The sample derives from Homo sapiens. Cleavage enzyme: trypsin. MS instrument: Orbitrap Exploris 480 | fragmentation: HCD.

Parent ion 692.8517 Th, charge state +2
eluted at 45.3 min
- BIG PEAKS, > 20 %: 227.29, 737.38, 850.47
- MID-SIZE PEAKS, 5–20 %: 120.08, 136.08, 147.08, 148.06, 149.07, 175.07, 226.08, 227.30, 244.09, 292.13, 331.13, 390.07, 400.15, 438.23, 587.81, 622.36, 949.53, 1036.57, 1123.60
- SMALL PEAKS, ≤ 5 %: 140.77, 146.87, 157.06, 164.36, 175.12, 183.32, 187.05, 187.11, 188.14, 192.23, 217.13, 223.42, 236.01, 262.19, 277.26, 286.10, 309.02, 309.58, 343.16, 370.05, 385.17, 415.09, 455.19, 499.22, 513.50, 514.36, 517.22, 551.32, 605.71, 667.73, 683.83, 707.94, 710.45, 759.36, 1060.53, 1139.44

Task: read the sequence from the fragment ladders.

For precursor m/z 692.8517 and charge 2+: neutral mass 1383.689 Da.

y ladder, starting at 19.018 for water plus a proton, read from the C-terminus:
y? 438.23: +419.21 = residues left unassigned
y? 551.32: +113.09 = L/I
y? 622.36: +71.04 = A
y? 737.38: +115.02 = D
y? 850.47: +113.09 = L/I
y? 949.53: +99.06 = V
y? 1036.57: +87.04 = S
y? 1123.60: +87.03 = S
Subtract the last y ion from the whole peptide (MH+): 261.10 = a gap that may be F + N, or M(+15.99) + N (this step gives no order)

What the steps support is (261.10 Da)SSVLDAL(419.21 Da); they leave the rest open. Mass does not tell L from I, so L stands for either.

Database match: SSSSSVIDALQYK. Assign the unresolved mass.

261.10 Da is SSS, whose residues add up to 261.096.
419.21 Da is QYK, whose residues add up to 419.217.
Peptide mass: 1383.688 Da (calculated).

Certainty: near certain
Fragment ions: {"y7": 850.47, "y6": 737.38, "y8": 949.53, "b2": 175.07, "y9": 1036.57, "immonium Y": 136.08, "y10": 1123.60, "b3-H2O": 244.09, "b4-H2O": 331.13, "a2": 147.08, "y5": 622.36, "y3": 438.23, "y4": 551.32, "b2-H2O": 157.06, "b6-H2O": 517.22}